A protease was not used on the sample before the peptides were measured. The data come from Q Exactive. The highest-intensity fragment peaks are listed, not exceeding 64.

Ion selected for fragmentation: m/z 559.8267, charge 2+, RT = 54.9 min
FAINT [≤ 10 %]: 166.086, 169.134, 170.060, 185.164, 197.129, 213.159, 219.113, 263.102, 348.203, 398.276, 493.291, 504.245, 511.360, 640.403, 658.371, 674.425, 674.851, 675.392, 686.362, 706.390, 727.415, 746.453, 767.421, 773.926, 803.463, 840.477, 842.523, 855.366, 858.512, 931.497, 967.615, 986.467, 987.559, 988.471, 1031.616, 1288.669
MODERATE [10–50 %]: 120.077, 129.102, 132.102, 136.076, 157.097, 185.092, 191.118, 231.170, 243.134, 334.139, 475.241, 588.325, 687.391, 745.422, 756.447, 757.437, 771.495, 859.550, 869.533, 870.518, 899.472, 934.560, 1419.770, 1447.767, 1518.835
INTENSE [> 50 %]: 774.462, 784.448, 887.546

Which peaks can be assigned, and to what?
132.102 y1 +L, 771.495 y7, 934.560 y8 +Y, 1031.616 y9 +P, 185.092 b2 +SP, 504.245 b5 +YGV, 745.422 b7 +KI, 858.512 b8 +I, 987.559 b9 +E, 243.134 y2-H2O, 727.415 b7-H2O, 157.097 a2, 136.076 immonium Y

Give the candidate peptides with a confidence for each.
SPYGVKIIEL 99%